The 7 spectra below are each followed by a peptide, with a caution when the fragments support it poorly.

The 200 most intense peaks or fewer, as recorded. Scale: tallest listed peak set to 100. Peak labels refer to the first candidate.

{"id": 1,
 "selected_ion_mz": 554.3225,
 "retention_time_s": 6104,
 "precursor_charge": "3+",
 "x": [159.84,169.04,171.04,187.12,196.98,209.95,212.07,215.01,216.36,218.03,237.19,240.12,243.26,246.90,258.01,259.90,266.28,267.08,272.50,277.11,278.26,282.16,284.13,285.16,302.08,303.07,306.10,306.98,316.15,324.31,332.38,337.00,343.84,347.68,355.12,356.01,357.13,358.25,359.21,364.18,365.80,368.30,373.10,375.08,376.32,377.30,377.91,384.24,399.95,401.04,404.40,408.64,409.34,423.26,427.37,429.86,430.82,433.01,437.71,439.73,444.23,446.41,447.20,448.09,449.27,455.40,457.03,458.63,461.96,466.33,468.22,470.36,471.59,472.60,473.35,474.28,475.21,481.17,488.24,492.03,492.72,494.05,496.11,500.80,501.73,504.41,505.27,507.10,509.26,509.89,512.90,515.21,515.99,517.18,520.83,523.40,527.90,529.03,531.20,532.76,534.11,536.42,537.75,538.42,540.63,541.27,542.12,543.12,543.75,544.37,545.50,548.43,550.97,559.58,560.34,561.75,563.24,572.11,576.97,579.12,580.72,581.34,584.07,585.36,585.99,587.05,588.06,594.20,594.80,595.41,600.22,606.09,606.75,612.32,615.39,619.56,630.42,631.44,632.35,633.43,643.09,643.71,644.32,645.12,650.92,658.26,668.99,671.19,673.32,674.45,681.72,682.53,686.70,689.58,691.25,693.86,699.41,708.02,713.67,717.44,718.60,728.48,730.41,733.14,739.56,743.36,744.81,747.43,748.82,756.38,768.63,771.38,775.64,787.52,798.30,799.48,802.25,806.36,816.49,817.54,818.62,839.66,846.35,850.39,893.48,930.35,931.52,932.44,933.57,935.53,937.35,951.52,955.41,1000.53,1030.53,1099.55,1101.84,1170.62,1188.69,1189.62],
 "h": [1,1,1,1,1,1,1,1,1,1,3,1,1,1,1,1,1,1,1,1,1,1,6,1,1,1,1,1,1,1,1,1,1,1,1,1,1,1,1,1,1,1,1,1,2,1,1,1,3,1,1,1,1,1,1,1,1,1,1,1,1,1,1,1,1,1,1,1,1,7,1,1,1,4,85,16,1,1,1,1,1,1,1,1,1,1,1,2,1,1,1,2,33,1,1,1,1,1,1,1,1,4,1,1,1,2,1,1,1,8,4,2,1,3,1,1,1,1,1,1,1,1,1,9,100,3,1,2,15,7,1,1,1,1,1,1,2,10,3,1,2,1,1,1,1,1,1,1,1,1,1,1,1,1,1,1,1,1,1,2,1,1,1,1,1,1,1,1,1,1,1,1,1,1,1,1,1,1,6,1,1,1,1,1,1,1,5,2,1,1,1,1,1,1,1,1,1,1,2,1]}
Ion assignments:
y2++ 237.19
b6-H2O++ 399.95
b7++ 466.33
y2+ 473.35
y2+ 13C 474.28
b8++ 515.99
y3+ 544.37
y3+ 13C 545.50
b10-H2O++ 585.99
b10++ 594.80
b4+ 630.42
y4+ 631.44
y4+ 13C 632.35
b6+ 816.49
b6+ 13C 817.54
b7+ 931.52
b7+ 13C 932.44
Peptide: [TMT6plex]-SIEASVDVSAPK[TMT6plex]
Certainty: 99%
Could also be: -
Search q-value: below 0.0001 | Neutral mass: 1659.946 Da

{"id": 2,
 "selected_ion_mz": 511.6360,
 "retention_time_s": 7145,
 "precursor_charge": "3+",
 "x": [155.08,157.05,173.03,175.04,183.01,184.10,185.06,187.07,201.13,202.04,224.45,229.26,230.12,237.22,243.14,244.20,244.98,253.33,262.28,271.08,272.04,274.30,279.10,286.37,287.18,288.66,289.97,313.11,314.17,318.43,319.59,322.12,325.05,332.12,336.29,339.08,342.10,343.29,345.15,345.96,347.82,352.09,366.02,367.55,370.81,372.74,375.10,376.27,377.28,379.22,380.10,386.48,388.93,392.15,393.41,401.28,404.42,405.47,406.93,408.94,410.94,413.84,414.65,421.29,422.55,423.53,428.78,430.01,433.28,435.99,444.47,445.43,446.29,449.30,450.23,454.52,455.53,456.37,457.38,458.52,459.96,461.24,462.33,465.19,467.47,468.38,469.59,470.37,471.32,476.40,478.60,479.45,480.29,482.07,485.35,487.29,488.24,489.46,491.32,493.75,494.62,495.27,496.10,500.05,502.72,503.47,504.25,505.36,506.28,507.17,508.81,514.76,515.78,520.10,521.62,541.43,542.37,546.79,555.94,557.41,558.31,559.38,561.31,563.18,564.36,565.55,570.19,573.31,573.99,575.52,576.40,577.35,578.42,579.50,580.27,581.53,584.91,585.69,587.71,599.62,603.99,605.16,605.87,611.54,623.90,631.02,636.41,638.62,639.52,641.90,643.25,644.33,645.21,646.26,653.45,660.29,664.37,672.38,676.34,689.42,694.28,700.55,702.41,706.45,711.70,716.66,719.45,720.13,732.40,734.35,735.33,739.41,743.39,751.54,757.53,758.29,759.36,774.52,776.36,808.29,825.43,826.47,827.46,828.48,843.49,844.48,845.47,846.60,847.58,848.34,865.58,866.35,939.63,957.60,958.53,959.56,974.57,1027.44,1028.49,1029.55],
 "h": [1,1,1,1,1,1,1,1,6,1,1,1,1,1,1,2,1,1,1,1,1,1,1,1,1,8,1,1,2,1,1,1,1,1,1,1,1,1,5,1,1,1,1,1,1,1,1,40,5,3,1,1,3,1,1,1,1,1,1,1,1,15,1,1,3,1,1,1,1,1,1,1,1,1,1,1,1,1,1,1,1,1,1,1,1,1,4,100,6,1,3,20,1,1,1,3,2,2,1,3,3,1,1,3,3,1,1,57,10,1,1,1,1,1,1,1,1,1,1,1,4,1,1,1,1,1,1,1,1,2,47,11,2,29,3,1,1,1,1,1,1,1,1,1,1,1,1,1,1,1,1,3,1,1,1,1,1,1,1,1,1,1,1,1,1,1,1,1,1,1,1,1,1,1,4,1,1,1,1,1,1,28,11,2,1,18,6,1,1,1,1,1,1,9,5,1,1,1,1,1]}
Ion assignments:
y3++ 288.66
y1+ 376.27
y1+ 13C 377.28
b5++ 379.22
y5++ 388.93
b6-H2O++ 413.84
b7-H2O++ 470.37
b7++ 479.45
y2-H2O+ 487.29
y7++ 502.72
y2+ 505.36
y2+ 13C 506.28
y3-H2O+ 558.31
y3-H2O+ 13C 559.38
y3+ 576.40
y3+ 13C 577.35
b9++ 579.50
b4+ 644.33
b4+ 13C 645.21
b5+ 757.53
b6-H2O+ 826.47
b6-H2O+ 13C 827.46
b6+ 844.48
b6+ 13C 845.47
b7+ 957.60
b7+ 13C 958.53
Peptide: [TMT6plex]-LEGDLSLAEK[TMT6plex]
Certainty: 99%
Could also be: -
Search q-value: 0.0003 | Neutral mass: 1531.886 Da

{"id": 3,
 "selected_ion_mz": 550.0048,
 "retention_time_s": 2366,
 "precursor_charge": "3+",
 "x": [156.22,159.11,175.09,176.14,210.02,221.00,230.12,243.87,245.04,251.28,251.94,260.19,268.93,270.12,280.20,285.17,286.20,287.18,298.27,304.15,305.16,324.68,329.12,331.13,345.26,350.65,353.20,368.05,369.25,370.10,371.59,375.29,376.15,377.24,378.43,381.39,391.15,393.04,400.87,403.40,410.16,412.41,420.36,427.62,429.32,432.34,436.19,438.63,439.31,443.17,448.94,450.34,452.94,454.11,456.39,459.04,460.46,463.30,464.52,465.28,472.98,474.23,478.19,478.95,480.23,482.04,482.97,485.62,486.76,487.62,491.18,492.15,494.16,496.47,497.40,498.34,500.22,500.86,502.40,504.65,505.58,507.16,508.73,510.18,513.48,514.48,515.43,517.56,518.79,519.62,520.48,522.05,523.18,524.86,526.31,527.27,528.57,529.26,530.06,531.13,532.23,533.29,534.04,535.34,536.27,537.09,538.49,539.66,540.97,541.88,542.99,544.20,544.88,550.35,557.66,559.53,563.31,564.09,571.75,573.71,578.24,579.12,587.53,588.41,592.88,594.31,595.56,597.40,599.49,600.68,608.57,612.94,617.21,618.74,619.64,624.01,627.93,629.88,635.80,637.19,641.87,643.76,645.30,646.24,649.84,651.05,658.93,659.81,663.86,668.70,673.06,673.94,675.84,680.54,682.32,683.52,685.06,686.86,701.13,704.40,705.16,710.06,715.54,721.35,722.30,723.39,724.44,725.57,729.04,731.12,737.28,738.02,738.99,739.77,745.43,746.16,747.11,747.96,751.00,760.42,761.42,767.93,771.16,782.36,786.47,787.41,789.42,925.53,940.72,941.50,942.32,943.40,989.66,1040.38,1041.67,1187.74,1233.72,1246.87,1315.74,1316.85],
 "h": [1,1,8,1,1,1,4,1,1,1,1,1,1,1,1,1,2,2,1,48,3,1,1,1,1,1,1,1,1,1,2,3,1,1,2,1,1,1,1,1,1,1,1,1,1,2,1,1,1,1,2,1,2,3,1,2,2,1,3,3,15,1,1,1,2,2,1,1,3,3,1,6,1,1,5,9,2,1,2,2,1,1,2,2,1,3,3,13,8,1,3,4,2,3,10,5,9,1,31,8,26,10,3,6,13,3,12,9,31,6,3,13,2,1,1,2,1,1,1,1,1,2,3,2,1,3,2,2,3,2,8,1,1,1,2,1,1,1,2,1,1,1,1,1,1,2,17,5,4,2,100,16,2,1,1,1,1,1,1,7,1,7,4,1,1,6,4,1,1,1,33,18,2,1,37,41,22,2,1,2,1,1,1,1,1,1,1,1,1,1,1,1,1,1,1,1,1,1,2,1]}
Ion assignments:
y1+ 175.09
y2-H2O+ 286.20
y2+ 304.15
b2++ 472.98
parent-H2O+++ 544.20
b1+ 587.53
b5++ 608.57
b6++ 673.06
y6+ 704.40
b7++ 737.28
Peptide: [TMT6plex]-K[TMT6plex]K[TMT6plex]PSSEER
Certainty: 98%
Could also be: -
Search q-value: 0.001 | Neutral mass: 1646.993 Da

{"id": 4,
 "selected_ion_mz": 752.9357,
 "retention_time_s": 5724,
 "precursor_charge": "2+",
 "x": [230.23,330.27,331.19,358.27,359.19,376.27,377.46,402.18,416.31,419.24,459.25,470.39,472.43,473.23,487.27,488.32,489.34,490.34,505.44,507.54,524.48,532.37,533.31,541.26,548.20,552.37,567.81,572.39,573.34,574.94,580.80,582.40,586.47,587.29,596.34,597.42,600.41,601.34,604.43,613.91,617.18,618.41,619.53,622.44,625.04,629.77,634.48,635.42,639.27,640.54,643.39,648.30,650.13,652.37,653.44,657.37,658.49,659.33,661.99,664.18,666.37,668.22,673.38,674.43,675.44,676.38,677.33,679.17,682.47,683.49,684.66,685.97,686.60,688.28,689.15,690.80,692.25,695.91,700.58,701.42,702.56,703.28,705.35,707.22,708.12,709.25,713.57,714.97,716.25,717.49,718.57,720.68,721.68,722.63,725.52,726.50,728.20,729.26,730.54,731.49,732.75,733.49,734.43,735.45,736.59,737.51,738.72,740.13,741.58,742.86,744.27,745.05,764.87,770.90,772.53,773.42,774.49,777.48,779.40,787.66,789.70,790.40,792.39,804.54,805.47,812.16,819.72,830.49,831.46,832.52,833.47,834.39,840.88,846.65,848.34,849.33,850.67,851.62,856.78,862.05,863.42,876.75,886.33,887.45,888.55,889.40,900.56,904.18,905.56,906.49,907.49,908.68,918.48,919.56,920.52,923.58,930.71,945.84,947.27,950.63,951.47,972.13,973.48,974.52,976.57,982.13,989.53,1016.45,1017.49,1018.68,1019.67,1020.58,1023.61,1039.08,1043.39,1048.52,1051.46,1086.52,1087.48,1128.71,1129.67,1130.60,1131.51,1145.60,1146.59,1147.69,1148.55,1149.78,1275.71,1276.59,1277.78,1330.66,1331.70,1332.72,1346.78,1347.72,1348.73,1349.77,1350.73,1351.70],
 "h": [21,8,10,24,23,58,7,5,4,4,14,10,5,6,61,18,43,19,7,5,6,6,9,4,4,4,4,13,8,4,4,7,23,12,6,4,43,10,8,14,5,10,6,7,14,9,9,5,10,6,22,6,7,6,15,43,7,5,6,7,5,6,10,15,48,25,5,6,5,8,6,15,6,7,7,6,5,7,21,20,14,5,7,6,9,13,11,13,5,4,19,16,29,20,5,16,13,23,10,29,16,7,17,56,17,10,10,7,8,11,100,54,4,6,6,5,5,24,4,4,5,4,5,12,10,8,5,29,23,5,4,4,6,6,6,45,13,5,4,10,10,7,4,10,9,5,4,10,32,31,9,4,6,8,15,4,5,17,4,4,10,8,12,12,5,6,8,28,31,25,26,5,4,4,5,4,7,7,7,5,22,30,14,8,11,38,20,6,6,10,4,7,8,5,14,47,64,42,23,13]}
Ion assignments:
a1+ 330.27
b1+ 358.27
y1+ 376.27
y1+ 13C 377.46
a2+ 459.25
b2+ 487.27
b2+ 13C 488.32
y2+ 489.34
y2+ 13C 490.34
a3+ 572.39
b3-H2O+ 582.40
b3+ 600.41
b3+ 13C 601.34
y3+ 618.41
y4+ 675.44
y4+ 13C 676.38
b4-H2O+ 683.49
parent-H2O++ 744.27
y5+ 804.54
b5+ 830.49
b6+ 887.45
y6+ 905.56
b7+ 1016.45
b8+ or y8-H2O+ 1129.67
y8-NH3+ 1130.60
y8-NH3+ 13C 1131.51
y8+ 1147.69
y8+ 13C 1148.55
Peptide: [TMT6plex]-QEITEGELK[TMT6plex]
Certainty: 99%
Could also be: -
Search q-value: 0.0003 | Neutral mass: 1503.857 Da

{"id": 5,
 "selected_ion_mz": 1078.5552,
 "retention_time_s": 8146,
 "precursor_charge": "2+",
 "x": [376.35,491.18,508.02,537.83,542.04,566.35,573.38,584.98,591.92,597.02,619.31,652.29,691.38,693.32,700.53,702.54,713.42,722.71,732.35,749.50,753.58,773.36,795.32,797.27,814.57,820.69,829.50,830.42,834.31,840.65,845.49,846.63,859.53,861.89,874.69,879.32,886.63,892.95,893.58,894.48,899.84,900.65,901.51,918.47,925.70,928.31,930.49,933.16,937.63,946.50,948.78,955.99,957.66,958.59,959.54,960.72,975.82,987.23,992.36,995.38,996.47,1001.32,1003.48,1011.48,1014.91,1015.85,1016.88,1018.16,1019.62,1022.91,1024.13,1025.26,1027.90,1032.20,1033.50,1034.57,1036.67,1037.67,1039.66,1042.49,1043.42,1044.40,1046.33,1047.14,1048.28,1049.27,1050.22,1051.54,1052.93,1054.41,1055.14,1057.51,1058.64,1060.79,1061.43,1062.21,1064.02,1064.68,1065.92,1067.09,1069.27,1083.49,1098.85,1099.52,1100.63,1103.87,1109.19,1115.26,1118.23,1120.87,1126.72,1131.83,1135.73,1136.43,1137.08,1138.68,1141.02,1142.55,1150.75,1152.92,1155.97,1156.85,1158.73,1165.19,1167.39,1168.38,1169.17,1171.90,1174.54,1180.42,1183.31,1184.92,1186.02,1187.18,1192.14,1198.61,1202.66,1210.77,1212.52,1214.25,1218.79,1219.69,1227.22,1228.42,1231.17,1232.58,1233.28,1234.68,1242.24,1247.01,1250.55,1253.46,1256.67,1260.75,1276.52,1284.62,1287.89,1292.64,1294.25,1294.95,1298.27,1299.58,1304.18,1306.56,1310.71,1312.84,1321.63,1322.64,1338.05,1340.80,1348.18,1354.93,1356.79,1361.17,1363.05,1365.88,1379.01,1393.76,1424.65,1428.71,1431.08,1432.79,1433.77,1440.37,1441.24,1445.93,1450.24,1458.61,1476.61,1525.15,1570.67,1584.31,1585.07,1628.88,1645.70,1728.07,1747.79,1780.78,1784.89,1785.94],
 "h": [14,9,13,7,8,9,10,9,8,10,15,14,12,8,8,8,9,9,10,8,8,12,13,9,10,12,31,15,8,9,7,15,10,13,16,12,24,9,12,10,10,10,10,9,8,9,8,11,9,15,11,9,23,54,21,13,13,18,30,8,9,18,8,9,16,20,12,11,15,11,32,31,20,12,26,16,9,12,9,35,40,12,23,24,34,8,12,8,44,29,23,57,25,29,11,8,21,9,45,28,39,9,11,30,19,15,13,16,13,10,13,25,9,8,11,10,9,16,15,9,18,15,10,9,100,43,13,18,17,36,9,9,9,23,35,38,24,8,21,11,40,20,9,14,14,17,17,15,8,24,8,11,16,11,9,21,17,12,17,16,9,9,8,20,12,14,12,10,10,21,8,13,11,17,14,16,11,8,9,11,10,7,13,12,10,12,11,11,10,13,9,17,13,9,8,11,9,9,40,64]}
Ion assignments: none made
Peptide: no confident match
Neutral mass: 2155.096 Da

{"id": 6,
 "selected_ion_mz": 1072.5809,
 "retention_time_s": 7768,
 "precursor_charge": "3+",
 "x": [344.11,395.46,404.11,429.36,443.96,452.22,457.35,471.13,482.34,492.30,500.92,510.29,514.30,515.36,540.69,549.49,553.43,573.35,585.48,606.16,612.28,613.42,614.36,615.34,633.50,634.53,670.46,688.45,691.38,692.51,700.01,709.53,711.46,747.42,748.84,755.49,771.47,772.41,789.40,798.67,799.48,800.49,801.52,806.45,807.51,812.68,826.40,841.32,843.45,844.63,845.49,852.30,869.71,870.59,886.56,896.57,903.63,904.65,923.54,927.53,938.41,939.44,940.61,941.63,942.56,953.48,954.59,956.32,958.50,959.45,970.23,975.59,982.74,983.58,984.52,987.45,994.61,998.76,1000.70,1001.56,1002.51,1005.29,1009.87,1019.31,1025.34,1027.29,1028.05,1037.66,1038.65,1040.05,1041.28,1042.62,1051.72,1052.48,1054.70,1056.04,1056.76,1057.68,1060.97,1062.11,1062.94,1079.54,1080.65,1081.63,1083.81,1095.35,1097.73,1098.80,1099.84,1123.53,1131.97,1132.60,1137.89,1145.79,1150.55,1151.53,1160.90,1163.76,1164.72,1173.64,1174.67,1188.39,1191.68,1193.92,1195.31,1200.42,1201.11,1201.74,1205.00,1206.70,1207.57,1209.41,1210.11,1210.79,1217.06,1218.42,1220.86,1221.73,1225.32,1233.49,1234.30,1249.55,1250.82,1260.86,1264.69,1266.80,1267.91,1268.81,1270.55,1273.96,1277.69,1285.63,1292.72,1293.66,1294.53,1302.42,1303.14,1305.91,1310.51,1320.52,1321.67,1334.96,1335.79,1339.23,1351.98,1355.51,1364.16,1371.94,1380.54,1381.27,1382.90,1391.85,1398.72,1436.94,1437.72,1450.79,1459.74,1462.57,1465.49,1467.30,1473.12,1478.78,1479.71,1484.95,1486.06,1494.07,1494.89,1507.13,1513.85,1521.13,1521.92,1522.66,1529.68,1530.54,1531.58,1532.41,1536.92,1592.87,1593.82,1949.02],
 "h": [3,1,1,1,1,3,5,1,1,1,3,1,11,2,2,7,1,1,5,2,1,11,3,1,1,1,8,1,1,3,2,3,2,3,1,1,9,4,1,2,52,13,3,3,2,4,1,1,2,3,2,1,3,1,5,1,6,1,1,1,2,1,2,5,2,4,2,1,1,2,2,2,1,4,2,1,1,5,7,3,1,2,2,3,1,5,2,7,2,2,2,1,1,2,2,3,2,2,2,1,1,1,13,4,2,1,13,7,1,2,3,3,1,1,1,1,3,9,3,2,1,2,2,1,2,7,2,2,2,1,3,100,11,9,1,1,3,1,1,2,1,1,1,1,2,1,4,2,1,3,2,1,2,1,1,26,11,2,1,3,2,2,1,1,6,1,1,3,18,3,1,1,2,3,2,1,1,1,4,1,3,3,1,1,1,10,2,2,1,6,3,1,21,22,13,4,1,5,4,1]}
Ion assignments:
b2+ 344.11
b3+ 457.35
y9++ 500.92
b4+ 514.30
b4+ 13C 515.36
y10++ 549.49
a5+ 585.48
b5+ 613.42
b5+ 13C 614.36
b6+ 670.46
y6-NH3+ 692.51
y6+ 709.53
a7+ 771.47
b7+ 799.48
b7+ 13C 800.49
y17++ 869.71
y8-NH3+ 886.56
y8+ 903.63
y8+ 13C 904.65
y19++ 941.63
b9+ 953.48
b9+ 13C 954.59
y20++ 970.23
y9-NH3+ 983.58
y9-NH3+ 13C 984.52
y21++ 998.76
y9+ 1000.70
y9+ 13C 1001.56
y22++ 1027.29
y10-NH3+ 1080.65
y10-NH3+ 13C 1081.63
y10+ 1097.73
y10+ 13C 1098.80
y25++ 1160.90
b11+ 1163.76
b11+ 13C 1164.72
y26++ 1209.41
y11+ 1210.79
b12+ 1220.86
b12+ 13C 1221.73
y12+ 1267.91
y12+ 13C 1268.81
y28++ 1302.42
b28++ 1303.14
y29++ 1351.98
y30++ 1380.54
y31++ 1436.94
y32++ 1465.49
b16+ 1478.78
b16+ 13C 1479.71
b18+ 1592.87
b18+ 13C 1593.82
Peptide: [TMT6plex]-GGLGVGEPGPLGGGGSGGPQMGLPPPPPALRPR
Certainty: 99%
Could also be: -
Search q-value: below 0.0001 | Neutral mass: 3214.721 Da

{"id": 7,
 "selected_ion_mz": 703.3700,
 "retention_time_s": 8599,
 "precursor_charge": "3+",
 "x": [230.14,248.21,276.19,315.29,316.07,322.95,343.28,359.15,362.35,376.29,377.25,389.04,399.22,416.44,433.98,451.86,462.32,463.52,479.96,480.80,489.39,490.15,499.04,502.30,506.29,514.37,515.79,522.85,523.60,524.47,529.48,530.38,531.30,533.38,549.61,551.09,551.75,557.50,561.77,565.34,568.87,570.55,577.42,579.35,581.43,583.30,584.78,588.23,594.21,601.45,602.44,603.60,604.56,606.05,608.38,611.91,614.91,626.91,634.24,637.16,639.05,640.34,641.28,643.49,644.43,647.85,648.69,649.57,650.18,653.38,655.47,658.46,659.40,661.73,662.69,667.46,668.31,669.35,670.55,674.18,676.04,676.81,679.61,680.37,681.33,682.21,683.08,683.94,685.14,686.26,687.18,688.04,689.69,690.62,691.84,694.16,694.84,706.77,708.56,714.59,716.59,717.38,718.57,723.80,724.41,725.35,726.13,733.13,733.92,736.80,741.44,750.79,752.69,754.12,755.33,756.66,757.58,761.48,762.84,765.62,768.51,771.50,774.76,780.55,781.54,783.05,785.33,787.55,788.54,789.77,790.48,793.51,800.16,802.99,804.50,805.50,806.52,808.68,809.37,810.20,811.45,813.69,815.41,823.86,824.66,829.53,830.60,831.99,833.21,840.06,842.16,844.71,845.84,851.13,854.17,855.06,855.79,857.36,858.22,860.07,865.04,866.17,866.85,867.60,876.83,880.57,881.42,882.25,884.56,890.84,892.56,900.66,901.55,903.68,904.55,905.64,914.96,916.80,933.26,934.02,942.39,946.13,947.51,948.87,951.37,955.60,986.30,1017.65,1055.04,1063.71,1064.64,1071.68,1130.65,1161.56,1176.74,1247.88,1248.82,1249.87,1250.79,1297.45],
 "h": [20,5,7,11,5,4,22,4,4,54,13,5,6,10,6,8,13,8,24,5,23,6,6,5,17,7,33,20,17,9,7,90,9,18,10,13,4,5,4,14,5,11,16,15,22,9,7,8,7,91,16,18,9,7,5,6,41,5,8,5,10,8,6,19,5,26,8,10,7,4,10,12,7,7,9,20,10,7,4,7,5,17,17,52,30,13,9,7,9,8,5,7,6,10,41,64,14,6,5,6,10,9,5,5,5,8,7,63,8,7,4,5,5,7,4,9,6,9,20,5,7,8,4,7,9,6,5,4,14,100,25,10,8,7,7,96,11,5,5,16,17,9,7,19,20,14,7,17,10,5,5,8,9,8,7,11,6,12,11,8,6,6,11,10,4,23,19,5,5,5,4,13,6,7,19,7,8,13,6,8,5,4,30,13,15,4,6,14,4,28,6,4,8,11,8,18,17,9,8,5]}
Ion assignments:
y2+ 276.19
y3+ 462.32
b8++ 522.85
y4+ 533.38
b9++ 579.35
y10++ 581.43
b10++ 614.91
b11++ 658.46
y5+ 680.37
y5+ 13C 681.33
b13++ 788.54
y6+ 793.51
a6+ 805.50
y7+ 880.57
b7+ 947.51
y10+ 1161.56
Peptide: [TMT6plex]-GQETSTNPIASIFAWTR
Certainty: 90%
Could also be: -
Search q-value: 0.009 | Neutral mass: 2107.088 Da

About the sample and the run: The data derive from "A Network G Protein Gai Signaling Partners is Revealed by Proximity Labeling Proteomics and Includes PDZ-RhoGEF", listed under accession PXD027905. Origin (species): Homo sapiens. The study used BioID2 proximity labeling in intact cells to find proteins that selectively interact with the GTP-bound (active) form of Gαi1. Biotinylated proteins from cells expressing BioID2-tagged Gαi1 constructs, including a constitutively active mutant, were compared by TMT 10-plex quantitative proteomics. All conditions are multiplexed in one pooled, fractionated sample. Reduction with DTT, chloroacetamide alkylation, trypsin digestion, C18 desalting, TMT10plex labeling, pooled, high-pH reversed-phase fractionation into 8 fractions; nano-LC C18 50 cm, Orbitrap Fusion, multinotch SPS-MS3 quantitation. The protease used was trypsin. Peptides were fragmented with CID and the spectra were recorded on Orbitrap Fusion. Fragments were measured at unit resolution, so match them within 0.5 m/z.